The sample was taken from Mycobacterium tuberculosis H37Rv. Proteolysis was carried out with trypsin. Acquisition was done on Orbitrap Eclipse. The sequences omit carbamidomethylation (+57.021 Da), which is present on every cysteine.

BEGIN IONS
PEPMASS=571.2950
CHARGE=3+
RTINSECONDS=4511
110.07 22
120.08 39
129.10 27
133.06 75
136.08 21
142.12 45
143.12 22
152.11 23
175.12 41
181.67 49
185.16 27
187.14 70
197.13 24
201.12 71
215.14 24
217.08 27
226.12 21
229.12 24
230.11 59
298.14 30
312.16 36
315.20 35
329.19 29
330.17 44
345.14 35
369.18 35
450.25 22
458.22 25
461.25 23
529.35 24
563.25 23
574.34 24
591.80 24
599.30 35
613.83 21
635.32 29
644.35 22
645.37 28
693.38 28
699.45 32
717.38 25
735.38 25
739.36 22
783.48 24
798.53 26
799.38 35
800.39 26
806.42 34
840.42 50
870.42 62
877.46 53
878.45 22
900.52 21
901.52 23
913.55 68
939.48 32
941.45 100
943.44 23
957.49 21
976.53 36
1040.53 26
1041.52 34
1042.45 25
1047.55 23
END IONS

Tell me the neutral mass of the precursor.
Result 1710.863 Da; calc: (m/z − 1.00728) × 3.

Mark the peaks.
m/z 315.20: y3 +PAK
m/z 599.30: y5 +HM(+15.99)
m/z 799.38: y7 +AE
m/z 870.42: y8 +A
m/z 941.45: y9 +A
m/z 1040.53: y10 +V
m/z 591.80: y12 2+ +AA
m/z 635.32: y13 2+ +S
m/z 215.14: b2 +LT
m/z 330.17: b3 +D
m/z 129.10: y1-H2O
m/z 201.12: y2-NH3
m/z 735.38: y7-CH4SO
m/z 806.42: y8-CH4SO
m/z 877.46: y9-CH4SO
m/z 976.53: y10-CH4SO
m/z 197.13: b2-H2O
m/z 312.16: b3-H2O
m/z 187.14: a2
m/z 230.11: int(SAA)
m/z 110.07: H immonium
m/z 1041.52: y10 isotope

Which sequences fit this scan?
LTDLSAAVAAAEHM(+15.99)PAK 99%

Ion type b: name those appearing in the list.
b2 and b3.

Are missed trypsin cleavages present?
No missed sites.